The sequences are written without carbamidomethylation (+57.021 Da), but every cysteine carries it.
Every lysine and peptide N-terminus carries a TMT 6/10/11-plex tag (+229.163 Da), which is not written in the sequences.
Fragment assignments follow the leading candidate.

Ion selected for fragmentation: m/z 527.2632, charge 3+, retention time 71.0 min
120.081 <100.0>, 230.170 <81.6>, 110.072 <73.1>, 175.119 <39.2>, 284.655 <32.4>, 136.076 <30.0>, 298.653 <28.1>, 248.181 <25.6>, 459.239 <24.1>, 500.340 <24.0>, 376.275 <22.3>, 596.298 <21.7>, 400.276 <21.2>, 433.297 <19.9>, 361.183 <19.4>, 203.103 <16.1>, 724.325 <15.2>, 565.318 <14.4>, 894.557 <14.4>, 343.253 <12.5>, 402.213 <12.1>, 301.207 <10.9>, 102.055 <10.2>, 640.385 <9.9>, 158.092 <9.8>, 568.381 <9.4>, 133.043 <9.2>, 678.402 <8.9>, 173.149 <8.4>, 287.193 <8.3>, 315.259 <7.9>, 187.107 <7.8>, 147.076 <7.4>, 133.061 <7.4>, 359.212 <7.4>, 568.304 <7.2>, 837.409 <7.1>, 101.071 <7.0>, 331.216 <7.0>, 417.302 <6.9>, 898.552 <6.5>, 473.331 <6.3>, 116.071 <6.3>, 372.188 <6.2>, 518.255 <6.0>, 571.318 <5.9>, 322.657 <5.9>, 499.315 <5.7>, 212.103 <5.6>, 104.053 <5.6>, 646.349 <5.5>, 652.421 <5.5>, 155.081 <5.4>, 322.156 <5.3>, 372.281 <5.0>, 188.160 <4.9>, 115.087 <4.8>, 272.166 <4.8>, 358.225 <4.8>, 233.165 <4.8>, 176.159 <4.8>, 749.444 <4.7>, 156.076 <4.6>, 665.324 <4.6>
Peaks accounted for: Imm-E (102.055); Imm-H (110.072); Imm-F (120.081); y1-NH3 (158.092); y1 (175.119); cleaved tag (230.170); b1 (287.193); b4²⁺ (298.653); y3 (361.183); b5²⁺ (372.188); b2 (402.213); b3 (459.239); a4 (568.304); b4 (596.298); y6 (724.325); y7 (837.409)
Interpretation: GDGHFITFDGER
Posterior probability: 99%
PTMs: only the fixed ones
Molecular formula: C67[13C]4H103N18[15N]O22
Calculated mass: 1578.7630 Da
Share of listed intensity explained: 50%
Backbone bonds with an ion: 8 of 11
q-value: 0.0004
Protein's organism: Equus caballus
Cleavage: one end was not made by the enzyme

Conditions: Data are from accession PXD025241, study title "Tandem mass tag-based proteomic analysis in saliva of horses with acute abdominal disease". Biological source: Equus caballus. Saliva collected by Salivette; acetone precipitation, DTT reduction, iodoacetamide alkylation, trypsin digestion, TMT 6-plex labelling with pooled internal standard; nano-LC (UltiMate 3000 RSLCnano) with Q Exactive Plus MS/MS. The proteins underwent trypsin digestion. The mass spectrometer was Q Exactive Plus.